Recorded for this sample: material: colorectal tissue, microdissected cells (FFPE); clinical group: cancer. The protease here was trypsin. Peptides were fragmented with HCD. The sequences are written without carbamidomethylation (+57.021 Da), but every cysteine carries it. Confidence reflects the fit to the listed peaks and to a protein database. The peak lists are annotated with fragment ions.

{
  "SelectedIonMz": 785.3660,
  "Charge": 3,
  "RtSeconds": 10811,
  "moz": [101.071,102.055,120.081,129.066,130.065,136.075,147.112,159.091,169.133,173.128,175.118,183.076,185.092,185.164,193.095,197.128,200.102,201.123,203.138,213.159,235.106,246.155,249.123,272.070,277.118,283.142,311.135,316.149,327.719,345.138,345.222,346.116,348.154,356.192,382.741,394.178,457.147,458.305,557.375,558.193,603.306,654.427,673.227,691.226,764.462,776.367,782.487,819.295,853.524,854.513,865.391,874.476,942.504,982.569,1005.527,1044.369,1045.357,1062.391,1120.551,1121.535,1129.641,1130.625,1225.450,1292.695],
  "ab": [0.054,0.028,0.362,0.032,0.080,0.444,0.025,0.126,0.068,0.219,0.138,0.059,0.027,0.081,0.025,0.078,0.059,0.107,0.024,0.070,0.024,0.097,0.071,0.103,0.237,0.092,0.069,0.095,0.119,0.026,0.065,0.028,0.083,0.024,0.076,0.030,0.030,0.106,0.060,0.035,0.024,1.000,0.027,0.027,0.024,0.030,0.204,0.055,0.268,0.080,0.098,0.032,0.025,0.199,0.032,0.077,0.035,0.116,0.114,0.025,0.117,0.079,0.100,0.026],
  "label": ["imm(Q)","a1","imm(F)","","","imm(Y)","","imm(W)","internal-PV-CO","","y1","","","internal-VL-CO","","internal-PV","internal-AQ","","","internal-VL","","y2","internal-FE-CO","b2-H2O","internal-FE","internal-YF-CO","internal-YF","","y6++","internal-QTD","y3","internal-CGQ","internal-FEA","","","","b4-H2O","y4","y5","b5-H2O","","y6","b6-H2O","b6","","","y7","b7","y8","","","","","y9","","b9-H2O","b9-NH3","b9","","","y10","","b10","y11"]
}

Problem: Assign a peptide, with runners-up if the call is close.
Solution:
1) ECGQTDQWGYFEAQPVLVAR	secure, 99%

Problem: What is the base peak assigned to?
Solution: m/z 654.427 represents y6, namely the last 6 residues (PVLVAR), charge 1+.